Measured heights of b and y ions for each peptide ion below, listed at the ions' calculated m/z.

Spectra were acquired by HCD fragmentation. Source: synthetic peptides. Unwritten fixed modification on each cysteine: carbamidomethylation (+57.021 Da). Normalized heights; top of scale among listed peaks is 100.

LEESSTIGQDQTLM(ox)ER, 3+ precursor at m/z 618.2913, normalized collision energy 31
175.119	100	y1
243.134	44	b2
282.644	3	y4^2+
304.162	18	y2
397.197	1	y6^2+
451.197	35	y3
459.209	29	b4
546.241	2	b5
547.251	3	y9^2+
564.281	29	y4
647.288	21	b6
665.329	47	y5
793.387	5	y6
805.870	6	y14^2+
908.414	24	y7
945.452	2	b9
1036.473	1	y8
1060.479	2	b10
1093.494	4	y9

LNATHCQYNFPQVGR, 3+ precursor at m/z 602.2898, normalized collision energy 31
175.119	100	y1
228.134	23	b2
230.137	1	y4^2+
232.140	7	y2
278.664	12	y5^2+
299.171	2	b3
331.209	9	y3
349.158	1	b6^2+
352.198	2	y6^2+
413.187	2	b7^2+
459.267	11	y4
537.278	3	b5
551.740	1	b9^2+
556.320	75	y5
625.275	1	b10^2+
703.325	3	y11^2+
703.389	7	y6
753.849	3	y12^2+
789.368	9	y13^2+
817.432	14	y7
825.367	3	b7
846.389	3	y14^2+
980.495	3	y8
988.431	2	b8
1102.474	7	b9
1108.553	2	y9
1249.542	1	b10
1268.584	1	y10
1346.595	1	b11

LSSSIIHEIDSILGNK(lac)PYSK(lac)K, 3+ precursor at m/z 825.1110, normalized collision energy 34
147.113	11	y1
201.123	15	b2
288.155	9	b3
347.229	15	y2
347.692	5	y5^2+
434.261	21	y3
447.750	3	y6^2+
488.271	2	b5
589.824	2	y9^2+
591.804	2	b11^2+
597.324	11	y4
694.377	100	y5
733.398	3	b14^2+
738.414	9	b7
790.420	4	b15^2+
867.457	19	b8
868.459	8	y14^2+
890.478	6	b16^2+
894.493	14	y6
980.541	10	b9
993.531	3	y16^2+
1008.536	7	y7
1065.557	47	y8
1095.568	16	b10
1178.642	19	y9
1180.621	3	y20^2+
1182.600	24	b11
1295.684	9	b12
1408.768	6	b13
1579.833	5	b15

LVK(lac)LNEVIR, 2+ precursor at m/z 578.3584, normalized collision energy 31
175.119	65	y1
213.160	55	b2
288.203	16	y2
387.271	12	y3
413.276	25	b3
472.282	28	y7^2+
516.314	9	y4
521.816	6	y8^2+
526.360	1	b4
630.357	63	y5
743.441	94	y6
868.514	1	b7
943.557	100	y7
1042.625	7	y8

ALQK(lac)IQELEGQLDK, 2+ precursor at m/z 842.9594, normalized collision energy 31
147.113	49	y1
185.128	48	b2
262.140	36	y2
313.187	79	b3
375.224	29	y3
503.282	15	y4
513.303	100	b4
530.269	2	y9^2+
560.304	56	y5
626.387	21	b5
689.346	40	y6
750.899	5	y12^2+
754.446	6	b6
802.430	44	y7
883.488	5	b7
931.473	38	y8
996.572	9	b8
1059.532	62	y9
1125.615	2	b9
1172.616	50	y10
1182.636	3	b10
1372.732	29	y11

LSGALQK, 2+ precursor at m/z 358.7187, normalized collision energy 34
147.113	13	y1
201.123	14	b2
230.150	9	y4^2+
258.145	71	b3
329.182	4	b4
516.314	7	y5
603.346	100	y6

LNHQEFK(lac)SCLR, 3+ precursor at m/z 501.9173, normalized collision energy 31
175.119	100	y1
224.620	1	y3^2+
228.134	8	b2
247.130	3	b4^2+
288.203	33	y2
311.651	4	b5^2+
365.193	29	b3
385.185	3	b6^2+
448.234	1	y3
493.252	37	b4
528.759	2	b8^2+
535.266	1	y4
622.294	53	b5
769.363	59	b6
969.479	2	b7
1011.493	1	y7
1056.511	1	b8